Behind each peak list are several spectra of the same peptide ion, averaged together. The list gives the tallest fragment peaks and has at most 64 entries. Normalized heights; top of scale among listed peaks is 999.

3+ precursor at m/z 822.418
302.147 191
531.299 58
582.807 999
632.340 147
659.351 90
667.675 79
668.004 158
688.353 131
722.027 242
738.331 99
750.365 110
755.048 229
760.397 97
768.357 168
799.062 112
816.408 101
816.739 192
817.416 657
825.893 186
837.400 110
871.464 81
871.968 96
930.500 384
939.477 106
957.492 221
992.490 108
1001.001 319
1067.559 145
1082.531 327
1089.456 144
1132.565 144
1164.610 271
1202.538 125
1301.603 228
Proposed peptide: AMVYSGDHDLLVPHLGTQAWVR
How sure: 0.99
Modified residues: none | Chemical formula: C111H169N31O31S | Bonds covered: 14 of 21 | Residues whose order the peaks leave open: A1-M2, G6-D7, H8-L10, A19-R22
Peaks accounted for: 302.147 b3; 531.299 y4; 582.807 y10 2+; 632.340 y11 2+; 659.351 y5; 722.027 y19 3+; 755.048 y20 3+; 760.397 y6; 768.357 b14 2+; 816.408 parent-H2O 3+; 816.739 parent-NH3 3+; 817.416 y7; 871.464 y15 2+; 871.968 y15 2+ 13C; 930.500 y8; 957.492 y17 2+; 992.490 y18-NH3 2+; 1001.001 y18 2+; 1067.559 y9; 1082.531 y19 2+; 1089.456 b10; 1164.610 y10; 1202.538 b11; 1301.603 b12

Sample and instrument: Derived from Zea mays. Fragmentation mode: CID.